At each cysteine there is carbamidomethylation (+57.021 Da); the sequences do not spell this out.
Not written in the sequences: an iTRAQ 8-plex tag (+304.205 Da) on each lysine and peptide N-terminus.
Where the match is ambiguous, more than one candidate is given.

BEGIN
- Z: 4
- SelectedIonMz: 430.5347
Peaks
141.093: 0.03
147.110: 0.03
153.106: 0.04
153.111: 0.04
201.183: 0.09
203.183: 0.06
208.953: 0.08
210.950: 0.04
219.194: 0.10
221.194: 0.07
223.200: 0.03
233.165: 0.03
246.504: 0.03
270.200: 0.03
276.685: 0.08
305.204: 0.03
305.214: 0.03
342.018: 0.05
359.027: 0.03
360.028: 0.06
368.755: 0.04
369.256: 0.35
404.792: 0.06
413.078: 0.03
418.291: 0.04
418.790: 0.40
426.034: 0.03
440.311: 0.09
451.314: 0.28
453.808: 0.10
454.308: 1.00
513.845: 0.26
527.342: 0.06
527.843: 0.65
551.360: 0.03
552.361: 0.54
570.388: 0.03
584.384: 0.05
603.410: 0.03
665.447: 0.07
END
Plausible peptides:
  KVAFITK [99%]
Modified residues: only the fixed ones
Chemical formula: C60[13C]21H139N18[15N]3O18
Calculated monoisotopic mass: 1718.1223 Da
Intensity explained: 69%
Backbone bonds with an ion: 6 of 6
Observed mass: 1718.110 Da
Fragment assignments:
276.69,y2++
305.21,tag ion
369.26,b1++
418.79,b2++
426.03,precursor-H2O++++
451.31,y1
454.31,b3++
527.84,b4++
552.36,y2
584.38,b5++
665.45,y3

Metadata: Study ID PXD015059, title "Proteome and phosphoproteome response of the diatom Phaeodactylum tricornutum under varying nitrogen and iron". Organism(s): Phaeodactylum tricornutum. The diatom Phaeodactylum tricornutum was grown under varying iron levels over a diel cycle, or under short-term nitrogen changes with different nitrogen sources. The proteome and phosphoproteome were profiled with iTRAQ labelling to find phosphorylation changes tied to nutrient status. Conditions of this sample: material: cells; fraction: fraction 1. Note that the instrument was LTQ Orbitrap Velos.